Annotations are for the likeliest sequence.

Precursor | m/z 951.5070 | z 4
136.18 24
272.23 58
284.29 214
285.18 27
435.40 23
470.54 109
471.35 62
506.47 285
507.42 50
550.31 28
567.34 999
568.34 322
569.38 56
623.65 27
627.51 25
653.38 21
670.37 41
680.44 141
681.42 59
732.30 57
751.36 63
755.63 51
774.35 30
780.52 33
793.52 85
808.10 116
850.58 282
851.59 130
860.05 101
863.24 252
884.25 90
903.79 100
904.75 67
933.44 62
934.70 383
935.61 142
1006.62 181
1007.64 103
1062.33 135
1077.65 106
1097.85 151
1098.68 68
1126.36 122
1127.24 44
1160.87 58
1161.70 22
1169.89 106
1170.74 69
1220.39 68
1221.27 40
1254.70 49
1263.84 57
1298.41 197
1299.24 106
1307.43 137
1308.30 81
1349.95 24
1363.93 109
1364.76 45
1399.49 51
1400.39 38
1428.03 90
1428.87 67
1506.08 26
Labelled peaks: 272.23 y2; 284.29 y5++; 435.40 b7++; 506.47 b9++; 550.31 y5-NH3; 567.34 y5; 568.34 y5 13C; 653.38 b5-NH3; 670.37 b5; 680.44 y6; 681.42 y6 13C; 755.63 b15++; 780.52 b6-H2O; 793.52 y7; 850.58 y8; 851.59 y8 13C; 884.25 b18++; 934.70 b19++; 1006.62 y10; 1007.64 y10 13C; 1062.33 b22++; 1077.65 y11; 1097.85 b23++; 1126.36 b24++; 1169.89 b25++; 1220.39 b26++; 1263.84 b27++; 1298.41 b28-H2O++; 1307.43 b28++; 1363.93 b29++; 1399.49 b30++; 1428.03 b31++
Putative peptide: RRLEDQAAAPSSGGLGSLTPSAAGSTSSLAGVGLLPPTPR (prob. 0.99)
Modified residues: none; Elemental formula: C161H272N50O56; Calculated mass: 3801.9973 Da; Explained intensity: 70%; Cleavages seen: 21 of 39; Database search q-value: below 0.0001; From protein: KN motif and ankyrin repeat domain-containing protein 2 (Kank2, Q8BX02); Residues: 133-172; Species: Mus musculus; Precursor neutral mass: 3801.999 Da

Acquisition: Source species: Mus musculus. Nuclear extracts, anti-FLAG M2 magnetic bead IP, on-bead trypsin/LysC digestion, C18 StageTip desalting; nano-LC on 50 cm C18 column, 100 min gradient, Orbitrap Fusion with HCD fragmentation and ion trap MS2; label-free quantification. Recorded for this sample: strain: TX1072 female embryonic stem cell line or derived clone; material: embryonic stem cell nuclear extract; extract: anti-FLAG immunoprecipitation, on-bead digest. Proteins were proteolysed with trypsin. Fragmentation by HCD; spectra measured on Orbitrap Fusion. Fragment m/z values are accurate only to about 0.5.